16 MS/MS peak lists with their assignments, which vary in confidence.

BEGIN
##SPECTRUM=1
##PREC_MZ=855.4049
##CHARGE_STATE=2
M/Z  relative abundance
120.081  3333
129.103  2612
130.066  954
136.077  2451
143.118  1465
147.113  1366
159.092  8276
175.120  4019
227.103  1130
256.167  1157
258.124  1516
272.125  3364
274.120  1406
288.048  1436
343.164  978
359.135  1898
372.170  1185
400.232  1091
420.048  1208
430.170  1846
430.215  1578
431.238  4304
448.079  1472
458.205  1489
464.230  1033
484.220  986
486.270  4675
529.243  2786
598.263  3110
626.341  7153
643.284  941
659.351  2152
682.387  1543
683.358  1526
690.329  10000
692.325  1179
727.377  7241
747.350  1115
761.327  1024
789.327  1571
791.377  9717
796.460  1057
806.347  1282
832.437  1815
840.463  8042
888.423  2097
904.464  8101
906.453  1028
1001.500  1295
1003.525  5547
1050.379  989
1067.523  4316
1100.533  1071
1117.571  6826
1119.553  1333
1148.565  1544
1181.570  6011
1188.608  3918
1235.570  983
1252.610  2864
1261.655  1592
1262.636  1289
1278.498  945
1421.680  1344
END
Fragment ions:
mz,ion
690.329,y6
791.377,y7
159.092,imm W
904.464,y8
840.463,y8-CH4SO
727.377,y7-CH4SO
1117.571,y10-CH4SO
1181.570,y10
1003.525,y9-CH4SO
1067.523,y9
175.120,y1
1188.608,y11-CH4SO
272.125,b3
1252.610,y11
529.243,b5
129.103,a2
136.077,imm Y
359.135,int(GDW)
789.327,b7-NH3
258.124,int(WA)
458.205,b4
806.347,b7
372.170,int(WAN)
227.103,int(PE)
400.232,y4-CH4SO
464.230,y4
1235.570,y11-NH3
643.284,b6
Candidate peptides:
1) VGDWANYLTPEM(+15.99)AAR (prob. 0.99)
Calculated monoisotopic mass: 1708.7879 Da
Explained intensity: 63%
Measured neutral mass: 1708.795 Da

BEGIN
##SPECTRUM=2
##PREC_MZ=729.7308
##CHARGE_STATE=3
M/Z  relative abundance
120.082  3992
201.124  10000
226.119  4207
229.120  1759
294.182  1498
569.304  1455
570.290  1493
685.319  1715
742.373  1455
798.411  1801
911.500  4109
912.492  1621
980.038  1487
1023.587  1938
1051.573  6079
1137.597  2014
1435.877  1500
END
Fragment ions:
mz,ion
201.124,a2
1051.573,b9
226.119,int(PQ)
911.500,y7
120.082,imm F
1023.587,a9
798.411,y6
229.120,b2
685.319,y5
294.182,y2
570.290,y4
980.038,y16^2+
742.373,b6
Candidate peptides:
1) DLDEIRPVLPQLLDEFFK (prob. 0.90)
Calculated monoisotopic mass: 2186.1623 Da
Explained intensity: 86%
Measured neutral mass: 2186.171 Da

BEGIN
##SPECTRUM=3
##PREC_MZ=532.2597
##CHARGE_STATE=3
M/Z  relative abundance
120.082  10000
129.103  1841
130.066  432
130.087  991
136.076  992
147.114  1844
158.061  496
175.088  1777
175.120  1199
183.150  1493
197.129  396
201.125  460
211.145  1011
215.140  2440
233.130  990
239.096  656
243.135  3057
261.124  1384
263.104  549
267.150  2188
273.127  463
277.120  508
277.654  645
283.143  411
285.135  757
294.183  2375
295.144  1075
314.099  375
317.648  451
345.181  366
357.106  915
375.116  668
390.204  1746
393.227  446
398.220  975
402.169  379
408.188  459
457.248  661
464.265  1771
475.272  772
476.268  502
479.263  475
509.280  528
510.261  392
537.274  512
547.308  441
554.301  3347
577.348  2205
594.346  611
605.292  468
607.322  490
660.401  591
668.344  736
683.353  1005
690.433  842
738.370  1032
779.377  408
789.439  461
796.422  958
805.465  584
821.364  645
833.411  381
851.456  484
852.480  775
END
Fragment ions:
mz,ion
120.082,imm F
554.301,y4
243.135,b2
215.140,a2
294.183,y2
267.150,int(FF-CO)
147.114,y1
129.103,y1-H2O
390.204,b3
261.124,int(PY)
295.144,int(FF)
136.076,imm Y
130.087,y1-NH3
233.130,int(PY-CO)
668.344,y5
457.248,y3
277.654,y4^2+
263.104,int(FD)
509.280,a4
537.274,b4
277.120,int(EF)
779.377,y6-NH3
Candidate peptides:
1) LEFFFDQNPYFK (prob. 0.99)
Calculated monoisotopic mass: 1593.7504 Da
Explained intensity: 56%
Measured neutral mass: 1593.757 Da

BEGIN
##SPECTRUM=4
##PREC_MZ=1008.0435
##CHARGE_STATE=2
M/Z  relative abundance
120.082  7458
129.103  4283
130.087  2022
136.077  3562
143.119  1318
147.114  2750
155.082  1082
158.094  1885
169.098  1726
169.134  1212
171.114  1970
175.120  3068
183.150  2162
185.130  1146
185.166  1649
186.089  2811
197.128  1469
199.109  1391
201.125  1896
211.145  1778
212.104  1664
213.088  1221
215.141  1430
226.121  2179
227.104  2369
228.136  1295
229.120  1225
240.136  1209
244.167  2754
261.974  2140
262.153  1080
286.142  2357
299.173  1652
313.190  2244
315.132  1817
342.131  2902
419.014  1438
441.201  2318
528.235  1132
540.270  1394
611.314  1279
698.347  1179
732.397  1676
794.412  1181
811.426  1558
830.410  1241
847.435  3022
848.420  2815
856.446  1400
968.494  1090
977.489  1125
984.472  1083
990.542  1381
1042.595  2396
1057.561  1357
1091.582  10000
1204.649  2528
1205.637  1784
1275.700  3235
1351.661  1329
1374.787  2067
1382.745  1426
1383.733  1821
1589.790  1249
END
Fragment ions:
mz,ion
1091.582,y11
120.082,imm F
129.103,y1-H2O
1275.700,y13
342.131,int(PED)
244.167,y2
147.114,y1
441.201,int(PEDV)
130.087,y1-NH3
201.125,b2
811.426,b8
540.270,int(PEDVV)
Candidate peptides:
1) ISPEDVVALPFSSGTTGLPK (prob. 0.90)
Calculated monoisotopic mass: 2014.0623 Da
Explained intensity: 32%
Measured neutral mass: 2014.072 Da

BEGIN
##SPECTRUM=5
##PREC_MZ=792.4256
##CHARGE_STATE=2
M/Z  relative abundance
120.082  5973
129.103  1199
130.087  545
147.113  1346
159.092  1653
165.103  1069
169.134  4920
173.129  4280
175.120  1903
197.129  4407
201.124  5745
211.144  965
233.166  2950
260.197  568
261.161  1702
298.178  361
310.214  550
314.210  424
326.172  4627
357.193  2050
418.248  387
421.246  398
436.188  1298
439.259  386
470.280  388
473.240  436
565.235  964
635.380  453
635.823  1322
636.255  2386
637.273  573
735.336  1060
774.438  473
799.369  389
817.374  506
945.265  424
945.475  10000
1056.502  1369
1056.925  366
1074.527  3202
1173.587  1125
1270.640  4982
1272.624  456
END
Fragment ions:
mz,ion
945.475,y8
201.124,b2
1270.640,y11
169.134,int(PV-CO)
326.172,int(PVE)
197.129,int(PV)
173.129,a2
1074.527,y9
1056.502,y9-H2O
147.113,y1
635.823,y11^2+
436.188,y3
129.103,y1-H2O
1173.587,y10
735.336,y6
211.144,int(LP)
565.235,y4
310.214,int(LPV)
130.087,y1-NH3
635.380,int(PVEPLV)
473.240,y8^2+
314.210,b3
439.259,int(LPVE)
Candidate peptides:
1) SLLPVEPLVAEC(+57.02)EK (prob. 0.99)
Calculated monoisotopic mass: 1582.8276 Da
Explained intensity: 69%
Measured neutral mass: 1582.837 Da

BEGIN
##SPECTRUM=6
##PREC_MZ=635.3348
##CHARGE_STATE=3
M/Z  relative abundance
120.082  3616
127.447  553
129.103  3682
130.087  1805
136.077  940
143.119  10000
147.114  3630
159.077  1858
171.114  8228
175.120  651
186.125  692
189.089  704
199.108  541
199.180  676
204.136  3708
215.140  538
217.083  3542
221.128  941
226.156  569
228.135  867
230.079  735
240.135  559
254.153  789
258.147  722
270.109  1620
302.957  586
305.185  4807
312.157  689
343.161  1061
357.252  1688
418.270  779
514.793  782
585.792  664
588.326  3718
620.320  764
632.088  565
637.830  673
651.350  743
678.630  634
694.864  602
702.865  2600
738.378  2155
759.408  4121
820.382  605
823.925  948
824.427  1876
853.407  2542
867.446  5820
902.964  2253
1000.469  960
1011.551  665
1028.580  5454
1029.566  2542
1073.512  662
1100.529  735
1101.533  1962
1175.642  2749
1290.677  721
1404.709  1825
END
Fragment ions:
mz,ion
143.119,a2
171.114,b2
867.446,y15^2+
1028.580,y9
305.185,y3
759.408,y13^2+
588.326,y10^2+
204.136,y2
129.103,y1-H2O
147.114,y1
120.082,imm F
217.083,int(SE)
1175.642,y10
702.865,y12^2+
902.964,y16^2+
824.427,y14^2+ iso1
159.077,int(AS)
130.087,y1-NH3
343.161,int(IND)
823.925,y14^2+
228.135,int(IN)
514.793,y9^2+
418.270,y4
230.079,int(ND)
258.147,b3
1290.677,y11
189.089,int(SE-CO)
186.125,y2-H2O
1011.551,y9-NH3
240.135,b3-H2O
215.140,int(IT)
Candidate peptides:
1) VASEINDFPVREEITGK (prob. 0.99)
Calculated monoisotopic mass: 1902.9687 Da
Explained intensity: 74%
Measured neutral mass: 1902.983 Da

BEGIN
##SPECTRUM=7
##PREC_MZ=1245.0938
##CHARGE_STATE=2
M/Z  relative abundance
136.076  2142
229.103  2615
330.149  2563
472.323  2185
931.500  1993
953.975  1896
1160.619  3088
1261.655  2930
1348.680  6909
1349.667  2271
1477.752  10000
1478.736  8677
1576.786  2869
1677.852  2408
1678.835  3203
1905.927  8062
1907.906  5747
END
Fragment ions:
mz,ion
1477.752,y13
1905.927,y17
1348.680,y12
1160.619,y10
1261.655,y11
1576.786,y14
330.149,int(PMT)
1677.852,y15
472.323,y4
136.076,imm Y
931.500,y8
Candidate peptides:
1) FSYGEPMTVESTTQALC(+57.02)DLALR (prob. 0.90)
Calculated monoisotopic mass: 2488.1614 Da
Explained intensity: 65%
Measured neutral mass: 2488.173 Da

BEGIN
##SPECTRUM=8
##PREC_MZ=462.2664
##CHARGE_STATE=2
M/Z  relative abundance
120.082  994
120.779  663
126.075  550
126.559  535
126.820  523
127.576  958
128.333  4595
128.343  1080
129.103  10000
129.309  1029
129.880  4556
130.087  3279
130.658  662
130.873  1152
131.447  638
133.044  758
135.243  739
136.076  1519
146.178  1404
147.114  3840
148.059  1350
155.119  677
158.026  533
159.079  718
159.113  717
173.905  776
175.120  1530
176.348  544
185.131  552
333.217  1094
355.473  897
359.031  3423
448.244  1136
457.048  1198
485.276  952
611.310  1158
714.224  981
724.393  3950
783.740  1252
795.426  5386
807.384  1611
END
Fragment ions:
mz,ion
129.103,y1-H2O
795.426,y7
724.393,y6
147.114,y1
130.087,y1-NH3
136.076,imm Y
611.310,y5
448.244,y4
333.217,y3
Candidate peptides:
1) KALYDSVK (prob. 0.99)
Calculated monoisotopic mass: 922.5124 Da
Explained intensity: 45%
Measured neutral mass: 922.518 Da

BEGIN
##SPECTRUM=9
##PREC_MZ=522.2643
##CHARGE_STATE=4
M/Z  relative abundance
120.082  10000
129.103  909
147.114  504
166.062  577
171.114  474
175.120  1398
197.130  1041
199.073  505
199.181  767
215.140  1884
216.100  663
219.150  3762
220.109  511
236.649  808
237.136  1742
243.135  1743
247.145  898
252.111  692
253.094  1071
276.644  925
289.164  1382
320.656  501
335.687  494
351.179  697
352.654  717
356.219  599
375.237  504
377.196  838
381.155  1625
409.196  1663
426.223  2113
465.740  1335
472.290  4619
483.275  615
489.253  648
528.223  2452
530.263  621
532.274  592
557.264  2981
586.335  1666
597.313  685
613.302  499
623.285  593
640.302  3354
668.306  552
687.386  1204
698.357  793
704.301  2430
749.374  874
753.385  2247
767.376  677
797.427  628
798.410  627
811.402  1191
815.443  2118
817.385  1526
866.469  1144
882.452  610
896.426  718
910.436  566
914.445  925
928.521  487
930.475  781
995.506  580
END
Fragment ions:
mz,ion
120.082,imm F
219.150,a2
640.302,y5-CH4SO
557.264,y4
704.301,y5
753.385,y6-CH4SO
426.223,y3
215.140,int(EL-CO)
243.135,int(EL)
237.136,int(VH)
409.196,y6^2+
817.385,y6
175.120,y1
289.164,y2
465.740,y7^2+
866.469,y7-CH4SO
914.445,b8
247.145,b2
377.196,y6-CH4SO^2+
930.475,y7
896.426,b8-H2O
352.654,y5^2+
351.179,int(VHN)
252.111,int(HN)
597.313,b5
216.100,int(NT)
530.263,y8^2+
483.275,b4
356.219,int(LEL)
320.656,y5-CH4SO^2+
Candidate peptides:
1) FVVHNTSELELLM(+15.99)MHNR (prob. 0.95)
Calculated monoisotopic mass: 2085.0136 Da
Explained intensity: 61%
Protein match: Large ribosomal subunit protein eL32z (RPL32A, P49211)
Species: Arabidopsis thaliana
Measured neutral mass: 2085.028 Da

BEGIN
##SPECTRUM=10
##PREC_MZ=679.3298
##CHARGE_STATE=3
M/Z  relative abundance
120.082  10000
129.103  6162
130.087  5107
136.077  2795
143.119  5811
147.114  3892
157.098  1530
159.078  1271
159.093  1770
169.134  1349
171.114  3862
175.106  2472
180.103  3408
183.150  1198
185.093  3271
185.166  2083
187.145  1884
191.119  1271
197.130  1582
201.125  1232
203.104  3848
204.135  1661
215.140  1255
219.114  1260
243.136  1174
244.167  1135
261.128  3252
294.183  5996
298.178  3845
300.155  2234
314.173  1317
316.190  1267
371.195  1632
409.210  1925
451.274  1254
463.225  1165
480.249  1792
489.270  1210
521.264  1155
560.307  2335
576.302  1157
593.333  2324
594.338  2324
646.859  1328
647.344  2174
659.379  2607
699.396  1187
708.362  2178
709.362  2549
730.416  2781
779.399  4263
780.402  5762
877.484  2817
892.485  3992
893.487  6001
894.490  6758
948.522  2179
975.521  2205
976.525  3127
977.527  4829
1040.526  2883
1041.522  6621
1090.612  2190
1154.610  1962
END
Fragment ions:
mz,ion
129.103,y1-H2O
130.087,y1-NH3
147.114,y1
1040.526,b9-H2O
647.344,y6
185.166,a2
159.093,imm W
489.270,y4
576.302,y5
Candidate peptides:
1) VLWSWIGESDSEASDVQK (prob. 0.60)
Measured neutral mass: 2034.968 Da

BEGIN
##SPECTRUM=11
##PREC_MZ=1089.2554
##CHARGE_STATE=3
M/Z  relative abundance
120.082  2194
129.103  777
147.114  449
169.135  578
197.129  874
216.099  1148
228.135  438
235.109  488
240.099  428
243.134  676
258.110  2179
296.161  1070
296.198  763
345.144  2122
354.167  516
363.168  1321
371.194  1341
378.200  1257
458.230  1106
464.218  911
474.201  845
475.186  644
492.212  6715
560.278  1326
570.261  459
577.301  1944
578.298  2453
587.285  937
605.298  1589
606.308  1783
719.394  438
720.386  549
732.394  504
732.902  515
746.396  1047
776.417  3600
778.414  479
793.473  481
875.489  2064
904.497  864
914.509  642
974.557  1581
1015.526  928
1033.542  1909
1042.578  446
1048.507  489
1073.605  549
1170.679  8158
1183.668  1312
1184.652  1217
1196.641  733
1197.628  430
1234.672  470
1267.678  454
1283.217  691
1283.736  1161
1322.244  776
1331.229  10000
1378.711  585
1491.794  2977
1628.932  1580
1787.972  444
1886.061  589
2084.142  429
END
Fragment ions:
mz,ion
1331.229,y26^2+
1170.679,y12
492.212,b4
776.417,y8
578.298,int(PPTPGQ)
120.082,imm F
258.110,int(QE)
345.144,int(SQE)
875.489,y9
577.301,a5
606.308,y6
605.298,b5
974.557,y10
1628.932,y16
371.194,int(QEI)
363.168,b3
1183.668,y23^2+
378.200,y4
1283.736,y13
216.099,int(SQ)
458.230,int(SQEI)
296.161,int(PPT)
587.285,b5-H2O
464.218,a4
197.129,int(PV)
474.201,b4-H2O
129.103,y1-H2O
1322.244,y26-H2O^2+
296.198,int(PVV)
243.134,int(EI)
475.186,b4-NH3
1886.061,y18
169.135,int(PV-CO)
1073.605,y11
235.109,b2
147.114,y1
1042.578,y20^2+
719.394,y7
2084.142,y20
240.099,int(QE-H2O)
Candidate peptides:
1) FSQEIPPTPGQPTKEPTFIPVVVGLLDSSGK (prob. 0.99)
Calculated monoisotopic mass: 3264.7282 Da
Explained intensity: 78%
Measured neutral mass: 3264.744 Da

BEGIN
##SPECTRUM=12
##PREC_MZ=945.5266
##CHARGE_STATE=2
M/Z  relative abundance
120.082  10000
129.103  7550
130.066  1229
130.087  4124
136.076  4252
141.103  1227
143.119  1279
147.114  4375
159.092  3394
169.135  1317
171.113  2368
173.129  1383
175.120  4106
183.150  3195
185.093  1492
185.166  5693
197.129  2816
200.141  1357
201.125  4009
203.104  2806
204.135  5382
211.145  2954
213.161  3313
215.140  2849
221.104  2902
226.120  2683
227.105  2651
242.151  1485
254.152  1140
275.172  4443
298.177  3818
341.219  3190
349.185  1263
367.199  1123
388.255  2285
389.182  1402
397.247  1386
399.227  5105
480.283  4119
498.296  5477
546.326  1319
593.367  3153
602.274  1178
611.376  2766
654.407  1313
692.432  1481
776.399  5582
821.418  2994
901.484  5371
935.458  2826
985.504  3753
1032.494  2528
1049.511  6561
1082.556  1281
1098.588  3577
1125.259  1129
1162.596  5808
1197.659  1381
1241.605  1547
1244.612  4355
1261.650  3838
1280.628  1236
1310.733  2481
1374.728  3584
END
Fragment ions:
mz,ion
129.103,y1-H2O
1049.511,y11
1162.596,y12
498.296,b5-H2O
204.135,y2
399.227,b4-H2O
275.172,y3
147.114,y1
1244.612,y13-NH3
130.087,y1-NH3
1261.650,y13
298.177,b3-H2O
985.504,y11-CH4SO
1374.728,y14
1098.588,y12-CH4SO
821.418,y9
935.458,y10
203.104,b2
611.376,b6-H2O
1032.494,y11-NH3
388.255,y4
185.093,b2-H2O
242.151,int(LAG)
1197.659,y13-CH4SO
546.326,y6
Candidate peptides:
1) TTITVLVLNNGAM(+15.99)SALAGK (prob. 0.98)
Calculated monoisotopic mass: 1889.0292 Da
Explained intensity: 47%
Measured neutral mass: 1889.039 Da

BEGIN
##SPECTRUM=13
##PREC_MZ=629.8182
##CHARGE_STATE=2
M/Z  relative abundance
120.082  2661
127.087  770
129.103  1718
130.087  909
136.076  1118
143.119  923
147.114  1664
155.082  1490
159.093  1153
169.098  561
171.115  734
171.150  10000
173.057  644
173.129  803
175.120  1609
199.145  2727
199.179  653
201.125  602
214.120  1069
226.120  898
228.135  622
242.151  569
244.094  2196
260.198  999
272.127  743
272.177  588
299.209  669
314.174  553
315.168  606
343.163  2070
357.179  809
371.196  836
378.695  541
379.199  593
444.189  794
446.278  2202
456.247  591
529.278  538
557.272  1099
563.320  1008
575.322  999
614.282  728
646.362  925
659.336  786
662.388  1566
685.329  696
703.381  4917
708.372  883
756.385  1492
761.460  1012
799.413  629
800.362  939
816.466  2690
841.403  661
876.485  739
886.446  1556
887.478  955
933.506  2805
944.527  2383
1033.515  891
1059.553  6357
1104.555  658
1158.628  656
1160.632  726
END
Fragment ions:
mz,ion
120.082,imm F
175.120,y1
886.446,y7
155.082,b2
136.076,imm Y
226.120,b3
1033.515,y8
127.087,a2
1104.555,y9
799.413,y6
Candidate peptides:
1) GPAFSFNYISR (prob. 0.90)
Calculated monoisotopic mass: 1257.6142 Da
Explained intensity: 14%
Measured neutral mass: 1257.622 Da

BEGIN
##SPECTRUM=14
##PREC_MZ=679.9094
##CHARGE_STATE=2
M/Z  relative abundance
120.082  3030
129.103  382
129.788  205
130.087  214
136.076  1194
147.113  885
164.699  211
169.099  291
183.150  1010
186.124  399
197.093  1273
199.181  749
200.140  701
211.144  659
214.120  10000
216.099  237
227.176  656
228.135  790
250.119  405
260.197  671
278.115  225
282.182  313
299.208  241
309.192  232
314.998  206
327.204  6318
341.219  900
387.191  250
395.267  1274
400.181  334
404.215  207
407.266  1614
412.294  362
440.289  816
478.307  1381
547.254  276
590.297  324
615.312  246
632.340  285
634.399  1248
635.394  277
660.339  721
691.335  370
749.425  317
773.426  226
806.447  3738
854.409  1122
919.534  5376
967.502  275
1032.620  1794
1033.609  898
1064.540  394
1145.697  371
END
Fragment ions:
mz,ion
214.120,b2
327.204,b3
919.534,y9
806.447,y8
120.082,imm F
1032.620,y10
407.266,y3
478.307,y4
197.093,b2-NH3
634.399,y6
341.219,int(NLI)
147.113,y1
440.289,b4
228.135,int(NL)
199.181,int(LI-CO)
200.140,int(NL-CO)
260.197,y2
227.176,int(LI)
186.124,a2
129.103,y1-H2O
1145.697,y11
412.294,a4
749.425,y7
299.208,a3
309.192,b3-H2O
130.087,y1-NH3
Candidate peptides:
1) VNLIIGDGVAFLK (prob. 0.99)
Calculated monoisotopic mass: 1357.7969 Da
Explained intensity: 78%
Measured neutral mass: 1357.804 Da

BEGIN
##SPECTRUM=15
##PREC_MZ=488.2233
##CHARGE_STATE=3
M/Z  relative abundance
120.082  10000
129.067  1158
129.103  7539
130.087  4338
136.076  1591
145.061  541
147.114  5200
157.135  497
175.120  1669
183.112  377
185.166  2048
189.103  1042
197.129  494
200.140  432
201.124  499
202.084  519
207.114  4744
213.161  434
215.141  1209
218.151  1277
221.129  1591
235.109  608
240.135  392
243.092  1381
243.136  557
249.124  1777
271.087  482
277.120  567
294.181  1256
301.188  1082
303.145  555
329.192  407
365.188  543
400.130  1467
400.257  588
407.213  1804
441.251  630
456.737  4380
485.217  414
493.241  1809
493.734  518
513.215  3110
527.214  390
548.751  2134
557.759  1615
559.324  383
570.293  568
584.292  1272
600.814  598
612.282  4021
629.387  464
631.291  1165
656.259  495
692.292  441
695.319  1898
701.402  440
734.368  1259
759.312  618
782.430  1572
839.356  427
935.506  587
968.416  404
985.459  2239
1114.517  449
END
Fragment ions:
mz,ion
120.082,imm F
129.103,y1-H2O
147.114,y1
130.087,y1-NH3
985.459,y8
548.751,y9-H2O^2+
493.241,y8^2+
407.213,y6^2+
557.759,y9^2+
221.129,y3^2+
294.181,y2
631.291,y10^2+
441.251,y3
570.293,y4
202.084,b3
1114.517,y9
Candidate peptides:
1) GGSFEGDDKEFFK (prob. 0.99)
Calculated monoisotopic mass: 1461.6412 Da
Explained intensity: 45%
Measured neutral mass: 1461.648 Da

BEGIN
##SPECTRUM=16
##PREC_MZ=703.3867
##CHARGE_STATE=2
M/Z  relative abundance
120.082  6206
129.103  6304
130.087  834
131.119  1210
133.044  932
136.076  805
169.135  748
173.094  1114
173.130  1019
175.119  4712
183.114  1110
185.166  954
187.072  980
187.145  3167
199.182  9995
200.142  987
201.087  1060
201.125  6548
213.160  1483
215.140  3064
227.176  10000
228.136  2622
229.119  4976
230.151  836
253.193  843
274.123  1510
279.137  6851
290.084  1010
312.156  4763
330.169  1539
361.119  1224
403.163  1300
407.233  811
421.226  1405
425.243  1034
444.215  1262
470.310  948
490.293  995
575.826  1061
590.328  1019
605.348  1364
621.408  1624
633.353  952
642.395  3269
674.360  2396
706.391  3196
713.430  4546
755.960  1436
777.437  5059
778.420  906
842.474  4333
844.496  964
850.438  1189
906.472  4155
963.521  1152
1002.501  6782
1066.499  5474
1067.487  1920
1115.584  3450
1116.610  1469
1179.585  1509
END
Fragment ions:
mz,ion
227.176,b2
199.182,a2
1002.501,y9-CH4SO
1066.499,y9
777.437,y7
175.119,y1
713.430,y7-CH4SO
842.474,y8-CH4SO
906.472,y8
1115.584,y10-CH4SO
642.395,y6-CH4SO
706.391,y6
1179.585,y10
421.226,y3
605.348,y5
403.163,int(LC(+57.02)E)
361.119,int(C(+57.02)EA)
470.310,y4-CH4SO
133.044,imm C(cam)
Candidate peptides:
1) LLLC(+57.02)EATAIVM(+15.99)R (prob. 0.99)
Calculated monoisotopic mass: 1404.7469 Da
Explained intensity: 47%
Measured neutral mass: 1404.759 Da

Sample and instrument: This one is from Arabidopsis thaliana. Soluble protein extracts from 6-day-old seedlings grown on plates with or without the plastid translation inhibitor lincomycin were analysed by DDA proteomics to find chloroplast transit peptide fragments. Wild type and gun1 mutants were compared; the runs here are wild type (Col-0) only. The digest was prepared with trypsin. Instrument used: Q Exactive.